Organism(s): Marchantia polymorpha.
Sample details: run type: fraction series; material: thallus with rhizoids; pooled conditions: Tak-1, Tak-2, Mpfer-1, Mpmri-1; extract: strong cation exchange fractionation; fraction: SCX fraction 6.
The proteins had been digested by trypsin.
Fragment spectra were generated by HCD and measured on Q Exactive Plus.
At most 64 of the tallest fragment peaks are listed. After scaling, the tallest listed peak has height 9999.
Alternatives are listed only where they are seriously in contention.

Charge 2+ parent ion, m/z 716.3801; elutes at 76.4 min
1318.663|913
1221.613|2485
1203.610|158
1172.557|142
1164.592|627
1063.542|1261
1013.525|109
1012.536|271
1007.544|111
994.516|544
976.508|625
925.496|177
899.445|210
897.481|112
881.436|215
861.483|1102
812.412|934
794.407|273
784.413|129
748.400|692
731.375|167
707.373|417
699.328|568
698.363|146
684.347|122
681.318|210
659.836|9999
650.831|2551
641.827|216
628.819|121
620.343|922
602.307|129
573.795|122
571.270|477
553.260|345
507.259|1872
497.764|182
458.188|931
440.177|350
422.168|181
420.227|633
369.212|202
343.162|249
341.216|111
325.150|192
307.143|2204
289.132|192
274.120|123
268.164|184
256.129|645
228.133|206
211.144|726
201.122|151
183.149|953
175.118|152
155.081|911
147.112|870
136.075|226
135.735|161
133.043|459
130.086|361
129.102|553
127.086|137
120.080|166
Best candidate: IPGTSDLQISLC[Carbamidomethyl]K (confidence 0.99)
PTMs: carbamidomethylation on C12
Theoretical neutral mass: 1430.7439 Da
Matched intensity: 90%
Bonds covered: 12 of 12
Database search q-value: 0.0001
Stretches of unproven order: none
What each peak is: internal PG-CO = 127.086; y1-H2O = 129.102; y1-NH3 = 130.086; imm(C(cam)) = 133.043; y1 = 147.112; internal PG = 155.081; a2 = 183.149; internal IS = 201.122; b2 = 211.144; internal PGT = 256.129; b3 = 268.164; internal LC[Carbamidomethyl] = 274.120; y2-H2O = 289.132; y2 = 307.143; a4 = 341.216; internal PGTS = 343.162; b4 = 369.212; y3 = 420.227; internal PGTSD = 458.188; y4 = 507.259; b6-H2O = 553.260; b6 = 571.270; y10-H2O++ = 573.795; y11-H2O++ = 602.307; y5 = 620.343; y12-H2O++ = 650.831; y12++ = 659.836; parent-H2O++ = 707.373; y6-NH3 = 731.375; y6 = 748.400; a8 = 784.413; b8-H2O = 794.407; b8 = 812.412; y7 = 861.483; b9 = 925.496; y8 = 976.508; b10-H2O = 994.516; b10 = 1012.536; y9 = 1063.542; y10 = 1164.592; y11-H2O = 1203.610; y11 = 1221.613; y12 = 1318.663